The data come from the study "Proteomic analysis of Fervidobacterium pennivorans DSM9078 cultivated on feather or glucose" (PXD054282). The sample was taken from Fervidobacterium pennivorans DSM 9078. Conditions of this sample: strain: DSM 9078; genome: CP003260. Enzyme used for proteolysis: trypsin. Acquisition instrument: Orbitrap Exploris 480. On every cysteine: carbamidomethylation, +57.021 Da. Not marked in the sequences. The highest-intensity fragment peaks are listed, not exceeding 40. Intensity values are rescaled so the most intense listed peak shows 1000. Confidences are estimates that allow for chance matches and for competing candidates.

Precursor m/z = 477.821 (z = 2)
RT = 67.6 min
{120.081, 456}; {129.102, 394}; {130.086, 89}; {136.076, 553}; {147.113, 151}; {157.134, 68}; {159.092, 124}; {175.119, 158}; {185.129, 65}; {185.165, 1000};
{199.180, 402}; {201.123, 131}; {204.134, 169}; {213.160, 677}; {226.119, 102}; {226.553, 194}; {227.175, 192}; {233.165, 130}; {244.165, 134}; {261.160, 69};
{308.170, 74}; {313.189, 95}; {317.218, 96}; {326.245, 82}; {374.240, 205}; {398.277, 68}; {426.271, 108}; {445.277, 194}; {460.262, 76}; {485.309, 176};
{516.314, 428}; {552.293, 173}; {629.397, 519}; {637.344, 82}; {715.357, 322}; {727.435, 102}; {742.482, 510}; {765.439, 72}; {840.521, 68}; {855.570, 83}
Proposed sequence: VLILAAGLGK (0.99)
PTMs: none
Intensity explained: 62%
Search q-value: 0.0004
From protein: Bifunctional protein GlmU (glmU, H9UBV2)
Measured neutral mass: 953.627 Da
Order not fixed by the main ion series: none
Matched peaks:
{120.081, 456} = n/a; {129.102, 394} = y1-H2O; {130.086, 89} = y1-NH3; {136.076, 553} = n/a; {147.113, 151} = y1; {157.134, 68} = internal LA-CO; {159.092, 124} = n/a; {175.119, 158} = n/a; {185.129, 65} = internal LA; {185.165, 1000} = a2;
{199.180, 402} = internal LI-CO; {201.123, 131} = n/a; {204.134, 169} = y2; {213.160, 677} = b2; {226.119, 102} = n/a; {226.553, 194} = n/a; {227.175, 192} = internal LI; {233.165, 130} = n/a; {244.165, 134} = n/a; {261.160, 69} = n/a;
{308.170, 74} = n/a; {313.189, 95} = internal LAAG; {317.218, 96} = y3; {326.245, 82} = b3; {374.240, 205} = y4; {398.277, 68} = n/a; {426.271, 108} = n/a; {445.277, 194} = y5; {460.262, 76} = n/a; {485.309, 176} = n/a;
{516.314, 428} = y6; {552.293, 173} = n/a; {629.397, 519} = y7; {637.344, 82} = n/a; {715.357, 322} = n/a; {727.435, 102} = n/a; {742.482, 510} = y8; {765.439, 72} = n/a; {840.521, 68} = n/a; {855.570, 83} = y9